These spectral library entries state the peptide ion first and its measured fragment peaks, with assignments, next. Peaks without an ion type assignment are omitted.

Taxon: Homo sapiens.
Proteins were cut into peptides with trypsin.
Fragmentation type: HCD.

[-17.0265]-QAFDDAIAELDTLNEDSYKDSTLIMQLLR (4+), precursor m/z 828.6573
[101.071,10](imm. Q)  [102.055,16](imm. E)  [120.081,100](imm. F)  [136.076,27](imm. Y)  [155.081,11](a2)
[157.133,14](int. AI-CO)  [173.092,20](int. AE-CO)  [175.119,30](y1)  [185.129,17](int. AI)  [197.127,14](int. TL-H2O)
[199.180,13](int. LI-CO)  [201.087,26](int. AE)  [201.123,18](int. LD-CO)  [215.139,17](int. TL)  [227.175,11](int. LI)
[229.118,14](int. LD)  [242.150,11](int. QL)  [243.134,10](int. EL)  [263.101,10](int. FD)  [288.202,12](y2)
[314.171,10](int. IAE)  [378.128,21](int. FDD)  [401.287,10](y3)  [445.173,9](b4)  [529.349,22](y4)
[560.198,39](b5)  [631.233,37](b6)  [660.387,48](y5)  [773.469,29](y6)  [886.552,10](y7)
[906.457,9](y15^2+)  [963.487,23](y16^2+)  [1070.540,9](y18^2+)  [1128.068,13](y19^2+)  [1128.564,31](y19^2+ isotope)
[1184.603,13](y20^2+)  [1189.651,12](y10)
Confidence: 99%

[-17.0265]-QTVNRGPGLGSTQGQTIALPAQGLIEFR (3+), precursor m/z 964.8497
[101.071,7](imm. Q)  [120.081,10](imm. F)  [141.102,5](int. PA-CO)  [169.097,5](int. PA)  [175.119,9](y1)
[185.128,2](int. IA)  [186.087,5](int. QG)  [187.144,5](int. TI-CO)  [212.103,6](int. GPG)  [213.087,3](b2)
[215.139,5](int. TI)  [230.113,6](int. TQ)  [269.124,10](int. TQG-H2O)  [286.176,4](int. TIA)  [287.134,5](int. TQG)
[297.155,6](int. PAQ)  [314.147,3](int. QGQ)  [322.187,15](y2)  [354.177,3](int. PAQG)  [415.191,2](int. TQGQ)
[451.230,6](y3)  [467.262,4](y8^2+)  [482.255,2](b10^2+)  [515.787,7](y9^2+)  [564.315,6](y4)
[582.299,13](b5)  [639.319,12](b6)  [668.832,4](b14^2+)  [734.419,11](y6)  [774.379,9](b16-H2O^2+)
[783.384,6](b16^2+)  [793.392,10](b8)  [845.450,3](y7-NH3)  [862.476,8](y7)  [878.483,7](a9)
[906.477,29](b9)  [933.514,8](y8)  [1013.547,4](y9-NH3)  [1022.541,3](a11)  [1030.567,100](y9)
[1050.530,9](b11)  [1123.578,3](a12)  [1133.575,3](b12-H2O)  [1143.651,16](y10)  [1151.580,9](b12)
[1214.689,25](y11)  [1251.637,3](a13)  [1279.639,13](b13)  [1327.774,5](y12)  [1336.659,5](b14)
[1428.828,3](y13)  [1464.714,4](b15)  [1547.752,4](b16-H2O)
Confidence: 99%

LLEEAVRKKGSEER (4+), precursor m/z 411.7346
[112.088,3](imm. R-NH3)  [175.119,27](y1)  [199.181,36](a2)  [227.176,6](b2)  [304.163,20](y2)
[430.239,4](y11^3+)  [430.570,6](y11^3+ isotope)  [467.249,100](b4-H2O)  [473.252,25](y12^3+)  [495.278,4](y8^2+)
[510.947,43](y13^3+)  [511.285,47](y13^3+ isotope)  [544.815,11](y9^2+)  [577.261,23](y5)  [580.333,37](y10^2+)
[635.845,11](y11-H2O^2+)  [644.855,67](y11^2+)  [705.351,4](y6)  [709.376,36](y12^2+)  [709.876,39](y12^2+ isotope)
Confidence: 99%

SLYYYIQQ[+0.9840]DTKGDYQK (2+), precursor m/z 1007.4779
[101.071,9](imm. Q)  [129.102,18](y1-H2O)  [130.086,8](y1-NH3)  [136.076,100](imm. Y)  [147.112,19](y1)
[173.128,33](a2)  [201.123,32](b2)  [299.138,30](int. YY-CO)  [327.133,30](int. YY)  [346.176,14](b3-H2O)
[364.186,65](b3)  [438.236,16](y3)  [440.221,7](int. LYY)  [490.196,12](int. YYY)  [499.253,18](a4)
[509.238,21](b4-H2O)  [527.251,32](b4)  [610.281,23](y5)  [662.314,10](a5)  [672.301,15](b5-H2O)
[690.315,17](b5)  [738.375,9](y6)  [744.355,16](y12^2+)  [825.888,15](y13^2+)  [839.427,18](y7)
[907.415,13](y14^2+)  [907.923,20](y14^2+ isotope)  [954.451,19](y8)  [955.439,13](y15-NH3^2+)  [998.971,7](precursor-NH3^2+)
[1083.496,22](y9)  [1193.540,16](y10-H2O)  [1194.529,25](y10-NH3)  [1211.553,29](y10)  [1324.642,34](y11)
[1487.718,28](y12)
Confidence: 99%